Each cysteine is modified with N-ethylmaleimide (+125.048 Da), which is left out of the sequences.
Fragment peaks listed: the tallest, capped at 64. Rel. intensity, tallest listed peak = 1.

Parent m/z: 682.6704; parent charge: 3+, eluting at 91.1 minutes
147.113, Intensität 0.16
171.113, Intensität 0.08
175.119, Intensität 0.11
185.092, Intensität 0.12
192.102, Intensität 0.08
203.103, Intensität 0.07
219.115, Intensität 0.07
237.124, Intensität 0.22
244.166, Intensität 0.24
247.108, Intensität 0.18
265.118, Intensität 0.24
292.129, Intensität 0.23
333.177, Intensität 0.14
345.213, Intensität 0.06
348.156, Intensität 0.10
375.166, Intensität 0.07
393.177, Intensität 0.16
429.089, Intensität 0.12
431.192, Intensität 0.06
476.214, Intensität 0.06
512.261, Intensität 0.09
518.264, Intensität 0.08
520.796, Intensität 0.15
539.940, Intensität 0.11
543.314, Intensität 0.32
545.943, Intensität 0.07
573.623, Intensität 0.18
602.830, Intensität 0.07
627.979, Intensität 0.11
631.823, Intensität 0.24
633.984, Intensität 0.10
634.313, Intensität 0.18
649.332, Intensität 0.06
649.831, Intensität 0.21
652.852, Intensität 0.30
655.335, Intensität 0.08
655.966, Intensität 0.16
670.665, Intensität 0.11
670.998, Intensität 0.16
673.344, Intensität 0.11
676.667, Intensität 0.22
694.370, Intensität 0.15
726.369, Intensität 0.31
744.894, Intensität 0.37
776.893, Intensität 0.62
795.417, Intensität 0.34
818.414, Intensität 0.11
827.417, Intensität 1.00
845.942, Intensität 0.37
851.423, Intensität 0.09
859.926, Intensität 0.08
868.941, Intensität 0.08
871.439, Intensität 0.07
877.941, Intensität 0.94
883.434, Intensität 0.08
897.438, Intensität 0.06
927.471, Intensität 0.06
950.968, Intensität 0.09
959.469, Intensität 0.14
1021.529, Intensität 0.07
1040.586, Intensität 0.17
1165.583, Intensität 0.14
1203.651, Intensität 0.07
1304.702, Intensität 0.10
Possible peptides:
* GAYTTTM[Oxidation]TYGGQRVPLGEK: 0.99
Mods: oxidation on M7; Chemical formula: C88H140N24O30S; Calculated mass: 2044.9888 Da; Intensity explained: 68%; Backbone bonds with an ion: 11 of 18; Source protein: Filamin-A (cher, Q9VEN1); Stretches of unproven order: G1-A2, G10-V14, P15-L16, G17-E18
Annotated peaks: 147.113 y(1); 171.113 internal LG; 185.092 internal TT-H2O; 203.103 internal TT; 237.124 internal YT-CO; 247.108 internal YT-H2O; 265.118 internal YT; 292.129 b(3); 333.177 y(3); 375.166 b(4)-H2O; 393.177 b(4); 476.214 b(5)-H2O; 520.796 y(10)^2; 543.314 y(5); 652.852 y(12)^2; 676.667 prec-H2O^3; 694.370 y(13)-CH4SO^2; 726.369 y(13)^2; 744.894 y(14)-CH4SO^2; 776.893 y(14)^2; 795.417 y(15)-CH4SO^2; 818.414 y(15)-H2O^2; 827.417 y(15)^2; 845.942 y(16)-CH4SO^2; 868.941 y(16)-H2O^2; 877.941 y(16)^2; 927.471 y(17)-CH4SO^2; 950.968 y(17)-NH3^2; 959.469 y(17)^2; 1040.586 y(10); 1203.651 y(11); 1304.702 y(12)

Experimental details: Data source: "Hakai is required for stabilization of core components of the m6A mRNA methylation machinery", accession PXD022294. Sample: Drosophila melanogaster. Experimental condition: strain: S2R+; material: cells; genotype: control knockdown (lacZ dsRNA). Protein digestion was performed with trypsin. Mass spectrometer: Q Exactive Plus. Fragmentation method: HCD.